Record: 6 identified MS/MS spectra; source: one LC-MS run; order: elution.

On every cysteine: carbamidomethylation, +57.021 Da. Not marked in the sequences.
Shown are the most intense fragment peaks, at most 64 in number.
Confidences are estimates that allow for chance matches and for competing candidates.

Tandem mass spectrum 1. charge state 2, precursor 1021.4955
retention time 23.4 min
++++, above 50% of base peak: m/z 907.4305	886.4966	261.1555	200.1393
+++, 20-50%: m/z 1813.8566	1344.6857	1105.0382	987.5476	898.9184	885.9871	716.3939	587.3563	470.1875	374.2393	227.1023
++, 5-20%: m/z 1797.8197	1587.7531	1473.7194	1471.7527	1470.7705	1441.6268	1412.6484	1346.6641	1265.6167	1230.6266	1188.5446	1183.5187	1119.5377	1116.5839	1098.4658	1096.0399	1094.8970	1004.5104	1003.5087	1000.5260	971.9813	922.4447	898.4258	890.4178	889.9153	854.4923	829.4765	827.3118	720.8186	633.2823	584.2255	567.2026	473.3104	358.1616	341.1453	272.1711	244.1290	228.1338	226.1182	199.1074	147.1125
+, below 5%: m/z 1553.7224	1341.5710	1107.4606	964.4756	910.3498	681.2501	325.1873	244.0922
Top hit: NLPENENNETGLENVINK picked at isotope +1 (confidence 0.90)
Intensity explained: 67%
Bonds covered: 16 of 17
Protein: E3 ubiquitin-protein ligase UBR1 (UBR1, Q8IWV7)
Measured neutral mass: 2040.976 Da (M+1 peak)
Labelled peaks: 907.4305 -> y16^2, 886.4966 -> y8, 261.1555 -> y2, 200.1393 -> a2, 898.9184 -> y16-NH3^2, 374.2393 -> y3, 987.5476 -> y9, 227.1023 -> int(PE), 716.3939 -> y6, 1813.8566 -> y16, 1344.6857 -> y12, 470.1875 -> int(PENE), 587.3563 -> y5, 1230.6266 -> y11, 341.1453 -> int(PEN), 898.4258 -> y16-H2O^2, 1116.5839 -> y10, 228.1338 -> b2, 1587.7531 -> y14, 147.1125 -> y1, 199.1074 -> int(PE-CO), 244.1290 -> y2-NH3, 1473.7194 -> y13, 829.4765 -> y7, 473.3104 -> y4, 325.1873 -> b3, 244.0922 -> int(EN)

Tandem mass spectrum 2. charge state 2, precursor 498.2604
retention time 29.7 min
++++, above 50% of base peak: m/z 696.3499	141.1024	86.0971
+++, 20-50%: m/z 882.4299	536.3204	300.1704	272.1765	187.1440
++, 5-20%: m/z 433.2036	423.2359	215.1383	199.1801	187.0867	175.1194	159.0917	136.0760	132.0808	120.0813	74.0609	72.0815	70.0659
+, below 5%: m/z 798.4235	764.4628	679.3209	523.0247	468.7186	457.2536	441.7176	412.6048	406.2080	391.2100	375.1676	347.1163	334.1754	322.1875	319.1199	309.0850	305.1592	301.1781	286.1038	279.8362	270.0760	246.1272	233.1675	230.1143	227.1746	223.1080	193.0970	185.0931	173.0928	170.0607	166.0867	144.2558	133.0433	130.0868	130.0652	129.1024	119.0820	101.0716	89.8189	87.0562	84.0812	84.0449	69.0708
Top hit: IWCITFR (confidence 0.99)
Intensity explained: 71%
Bonds covered: 6 of 6
Protein: Serine-protein kinase ATM (ATM, Q13315)
Measured neutral mass: 994.506 Da
Labelled peaks: 86.0971 -> L/I immonium, 696.3499 -> y5, 272.1765 -> a2, 882.4299 -> y6, 300.1704 -> b2, 536.3204 -> y4, 187.1440 -> int(IT-CO), 159.0917 -> W immonium, 120.0813 -> F immonium, 175.1194 -> y1, 423.2359 -> y3, 433.2036 -> y6-NH3^2, 74.0609 -> T immonium, 215.1383 -> int(IT), 133.0433 -> C(cam) immonium, 679.3209 -> y5-NH3, 347.1163 -> int(WC), 406.2080 -> y3-NH3, 305.1592 -> y2-NH3, 375.1676 -> int(CIT), 322.1875 -> y2, 441.7176 -> y6^2, 319.1199 -> int(WC-CO)

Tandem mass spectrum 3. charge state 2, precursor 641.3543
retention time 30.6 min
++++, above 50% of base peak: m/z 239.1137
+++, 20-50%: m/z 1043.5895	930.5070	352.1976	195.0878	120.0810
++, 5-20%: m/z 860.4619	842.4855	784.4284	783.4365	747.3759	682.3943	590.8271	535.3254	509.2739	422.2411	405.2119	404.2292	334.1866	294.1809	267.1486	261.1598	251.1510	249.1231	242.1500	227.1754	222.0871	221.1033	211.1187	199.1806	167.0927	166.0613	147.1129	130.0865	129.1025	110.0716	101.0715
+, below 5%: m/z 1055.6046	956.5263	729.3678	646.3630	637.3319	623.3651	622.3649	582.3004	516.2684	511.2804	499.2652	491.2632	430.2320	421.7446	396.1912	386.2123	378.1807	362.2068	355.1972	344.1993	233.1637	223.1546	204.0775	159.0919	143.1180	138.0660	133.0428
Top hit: THLFTFIQFK (confidence 0.99)
Intensity explained: 74%
Bonds covered: 9 of 9
Protein: RNA-binding protein RO60 (RO60, P10155)
Measured neutral mass: 1280.694 Da
Labelled peaks: 239.1137 -> b2, 120.0810 -> F immonium, 352.1976 -> b3, 1043.5895 -> y8, 930.5070 -> y7, 294.1809 -> y2, 110.0716 -> H immonium, 147.1129 -> y1, 129.1025 -> y1-H2O, 783.4365 -> y6, 422.2411 -> y3, 590.8271 -> y9^2, 101.0715 -> Q immonium, 211.1187 -> a2, 405.2119 -> y3-NH3, 747.3759 -> b6, 249.1231 -> int(FT), 242.1500 -> int(IQ), 535.3254 -> y4, 130.0865 -> y1-NH3, 334.1866 -> b3-H2O, 251.1510 -> int(HL), 261.1598 -> int(LF), 221.1033 -> b2-H2O, 682.3943 -> y5, 860.4619 -> b7, 404.2292 -> y3-H2O, 509.2739 -> int(LFTF), 729.3678 -> b6-H2O, 378.1807 -> int(FTF-H2O), 582.3004 -> b5-H2O, 362.2068 -> int(LFT), 223.1546 -> int(HL-CO), 499.2652 -> b4, 396.1912 -> int(FTF), 233.1637 -> int(LF-CO), 344.1993 -> int(LFT-H2O)

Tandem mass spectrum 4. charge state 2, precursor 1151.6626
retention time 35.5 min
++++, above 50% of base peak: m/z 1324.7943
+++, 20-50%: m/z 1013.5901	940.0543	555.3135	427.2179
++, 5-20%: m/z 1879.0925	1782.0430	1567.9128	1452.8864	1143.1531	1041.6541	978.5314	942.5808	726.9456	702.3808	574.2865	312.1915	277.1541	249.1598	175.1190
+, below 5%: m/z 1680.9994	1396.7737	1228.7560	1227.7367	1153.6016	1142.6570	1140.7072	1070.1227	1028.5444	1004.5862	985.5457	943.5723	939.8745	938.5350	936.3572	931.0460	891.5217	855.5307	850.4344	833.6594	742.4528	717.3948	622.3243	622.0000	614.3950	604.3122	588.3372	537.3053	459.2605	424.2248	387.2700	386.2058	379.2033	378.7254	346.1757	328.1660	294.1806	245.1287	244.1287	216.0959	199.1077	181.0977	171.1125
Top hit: YIFPTLDKPSVVSLQNLIVR (confidence 0.99)
Intensity explained: 88%
Bonds covered: 17 of 19
Protein: Rho guanine nucleotide exchange factor 2 (ARHGEF2, Q92974)
Measured neutral mass: 2301.311 Da
Labelled peaks: 1324.7943 -> y12, 940.0543 -> y17^2, 1013.5901 -> y18^2, 555.3135 -> int(PTLDK), 427.2179 -> int(PTLD), 1452.8864 -> y13, 277.1541 -> b2, 1567.9128 -> y14, 1879.0925 -> y17, 249.1598 -> a2, 1041.6541 -> y9, 726.9456 -> y13^2, 942.5808 -> y8, 1143.1531 -> p-NH3^2, 175.1190 -> y1, 312.1915 -> int(PTL), 978.5314 -> b8, 1782.0430 -> y16, 1680.9994 -> y15, 1227.7367 -> y11, 181.0977 -> int(PT-H2O), 1004.5862 -> y18-H2O^2, 424.2248 -> b3, 294.1806 -> int(PTL-H2O), 931.0460 -> y17-H2O^2, 604.3122 -> b5-H2O, 850.4344 -> b7, 1142.6570 -> p-H2O^2, 387.2700 -> y3, 614.3950 -> y5, 742.4528 -> y6, 171.1125 -> int(PT-CO), 346.1757 -> int(FPT), 328.1660 -> int(FPT-H2O), 855.5307 -> y7, 717.3948 -> b6-H2O, 459.2605 -> int(IFPT), 1140.7072 -> y10, 1070.1227 -> y19^2, 891.5217 -> y16^2, 244.1287 -> int(DK), 622.3243 -> b5, 245.1287 -> int(FP), 199.1077 -> int(PT)

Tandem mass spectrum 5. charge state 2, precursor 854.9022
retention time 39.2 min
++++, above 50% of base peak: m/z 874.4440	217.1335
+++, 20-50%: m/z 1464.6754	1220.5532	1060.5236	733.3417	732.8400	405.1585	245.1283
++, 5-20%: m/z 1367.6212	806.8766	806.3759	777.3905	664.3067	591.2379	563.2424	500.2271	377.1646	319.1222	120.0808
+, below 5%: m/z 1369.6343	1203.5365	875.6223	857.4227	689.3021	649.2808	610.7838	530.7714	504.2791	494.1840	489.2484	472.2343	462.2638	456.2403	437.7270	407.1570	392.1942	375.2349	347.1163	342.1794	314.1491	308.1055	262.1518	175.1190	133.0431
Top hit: PFPFCWPLCEISR (confidence 0.99)
Intensity explained: 93%
Bonds covered: 12 of 12
Protein: Interleukin-1 receptor-associated kinase 1 (IRAK1, P51617)
Measured neutral mass: 1707.790 Da
Labelled peaks: 874.4440 -> y7, 217.1335 -> a2, 1464.6754 -> y11, 245.1283 -> b2, 1220.5532 -> y9, 405.1585 -> int(PFC), 1060.5236 -> y8, 733.3417 -> y11^2 iso1, 732.8400 -> y11^2, 1367.6212 -> y10, 806.8766 -> y12^2 iso1, 806.3759 -> y12^2, 591.2379 -> int(PFCW), 777.3905 -> y6, 664.3067 -> y5, 120.0808 -> F immonium, 319.1222 -> int(CW-CO), 347.1163 -> int(CW), 308.1055 -> int(FC), 375.2349 -> y3, 262.1518 -> y2, 342.1794 -> b3, 504.2791 -> y4, 649.2808 -> b5, 175.1190 -> y1, 530.7714 -> y8^2, 437.7270 -> y7^2, 1203.5365 -> y9-NH3, 489.2484 -> b4, 133.0431 -> C(cam) immonium, 857.4227 -> y7-NH3, 392.1942 -> int(FPF), 610.7838 -> y9^2, 494.1840 -> int(FCW)

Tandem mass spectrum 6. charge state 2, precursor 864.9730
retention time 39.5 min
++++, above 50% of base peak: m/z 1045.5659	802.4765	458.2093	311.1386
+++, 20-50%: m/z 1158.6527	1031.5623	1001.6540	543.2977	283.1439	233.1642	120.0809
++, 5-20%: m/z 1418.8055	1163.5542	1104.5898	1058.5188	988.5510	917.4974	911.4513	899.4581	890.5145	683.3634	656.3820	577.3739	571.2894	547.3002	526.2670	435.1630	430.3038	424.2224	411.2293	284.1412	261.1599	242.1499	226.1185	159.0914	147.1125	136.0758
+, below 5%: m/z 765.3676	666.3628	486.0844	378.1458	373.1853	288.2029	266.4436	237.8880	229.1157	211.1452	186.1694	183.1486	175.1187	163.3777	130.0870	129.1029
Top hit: FYFILGADPQFGLIK (confidence 0.99)
Intensity explained: 74%
Bonds covered: 10 of 14
Protein: Serine/threonine-protein phosphatase CPPED1 (CPPED1, Q9BRF8)
Measured neutral mass: 1727.931 Da
Labelled peaks: 311.1386 -> b2, 802.4765 -> y7, 1045.5659 -> y10, 458.2093 -> b3, 1158.6527 -> y11, 283.1439 -> a2, 120.0809 -> F immonium, 233.1642 -> int(FI-CO), 543.2977 -> a4, 917.4974 -> y8, 226.1185 -> int(PQ), 424.2224 -> int(YFI), 136.0758 -> Y immonium, 571.2894 -> b4, 147.1125 -> y1, 261.1599 -> int(FI), 988.5510 -> y9, 1418.8055 -> y13, 242.1499 -> int(LGA), 430.3038 -> y4, 577.3739 -> y5, 666.3628 -> b5-H2O, 373.1853 -> int(PQF), 129.1029 -> y1-H2O, 130.0870 -> y1-NH3

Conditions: Sample organism: Homo sapiens. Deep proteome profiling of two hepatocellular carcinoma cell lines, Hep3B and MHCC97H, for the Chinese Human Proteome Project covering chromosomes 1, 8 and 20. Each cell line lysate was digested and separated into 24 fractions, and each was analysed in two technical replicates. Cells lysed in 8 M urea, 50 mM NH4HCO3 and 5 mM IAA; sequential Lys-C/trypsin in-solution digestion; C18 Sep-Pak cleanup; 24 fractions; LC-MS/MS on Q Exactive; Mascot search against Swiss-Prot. For these spectra the fragmentation method was HCD.